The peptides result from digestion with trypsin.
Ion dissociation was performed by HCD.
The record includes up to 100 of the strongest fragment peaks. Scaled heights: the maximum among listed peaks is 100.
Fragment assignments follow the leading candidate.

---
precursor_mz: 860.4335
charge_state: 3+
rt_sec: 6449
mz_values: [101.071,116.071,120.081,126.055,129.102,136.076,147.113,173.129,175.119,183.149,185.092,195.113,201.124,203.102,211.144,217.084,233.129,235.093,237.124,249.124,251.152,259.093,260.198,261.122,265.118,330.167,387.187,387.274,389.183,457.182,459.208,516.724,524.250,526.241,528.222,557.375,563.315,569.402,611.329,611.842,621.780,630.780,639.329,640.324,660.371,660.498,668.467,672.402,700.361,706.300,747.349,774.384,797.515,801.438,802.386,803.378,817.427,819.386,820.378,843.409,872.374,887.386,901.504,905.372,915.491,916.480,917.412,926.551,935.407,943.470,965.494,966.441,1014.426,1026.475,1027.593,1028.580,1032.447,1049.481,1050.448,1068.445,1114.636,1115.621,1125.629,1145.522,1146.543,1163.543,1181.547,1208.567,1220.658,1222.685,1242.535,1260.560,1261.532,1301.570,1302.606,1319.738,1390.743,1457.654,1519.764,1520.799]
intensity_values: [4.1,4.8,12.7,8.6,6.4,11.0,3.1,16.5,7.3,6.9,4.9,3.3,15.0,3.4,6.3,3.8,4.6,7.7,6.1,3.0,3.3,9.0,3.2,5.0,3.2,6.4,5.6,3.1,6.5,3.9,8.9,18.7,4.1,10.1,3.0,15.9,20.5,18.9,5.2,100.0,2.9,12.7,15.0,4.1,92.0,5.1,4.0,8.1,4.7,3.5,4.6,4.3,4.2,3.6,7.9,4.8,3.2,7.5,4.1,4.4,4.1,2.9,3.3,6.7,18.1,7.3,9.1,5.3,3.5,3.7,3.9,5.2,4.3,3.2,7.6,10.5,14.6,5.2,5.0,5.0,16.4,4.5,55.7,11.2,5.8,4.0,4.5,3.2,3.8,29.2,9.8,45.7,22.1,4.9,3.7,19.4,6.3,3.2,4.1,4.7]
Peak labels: y1 +R (175.119), y3 +IV (387.274), y5 +GL (557.375), y6 +D (672.402), y7 +E (801.438), y8 +N (915.491), y9 +L (1028.580), y10 +P (1125.629), y10(2+) (563.315), y11 +P (1222.685), y11(2+) (611.842), y12 +P (1319.738), y12(2+) (660.371), b2 +PY (261.122), b3 +Q (389.183), b4 +H (526.241), b5 +L (639.329), b6 +Y (802.386), b7 +D (917.412), b7(2+) (459.208), b8 +D (1032.447), b8(2+) (516.724), b9 +I (1145.522), b10 +D (1260.560), b10(2+) (630.780), b8-18 (1014.426), b10-18 (1242.535), b10-18(2+) (621.780), a2 (233.129), a5 (611.329), int PL-28 (183.149), int PP (195.113), int PL (211.144), int HL (251.152), imm. Q (101.071), imm. Y (136.076)
First choice: PYQHLYDDIDPPPLNEDGLIVR
Reliability: 0.99
Mods: none | Precursor mass error: +3.2 ppm | Share of listed intensity explained: 62% | Backbone bonds with an ion: 18 of 21 | Neutral mass: 2578.279 Da | Stretches of unproven order: P1-Y2, G18-L19, I20-V21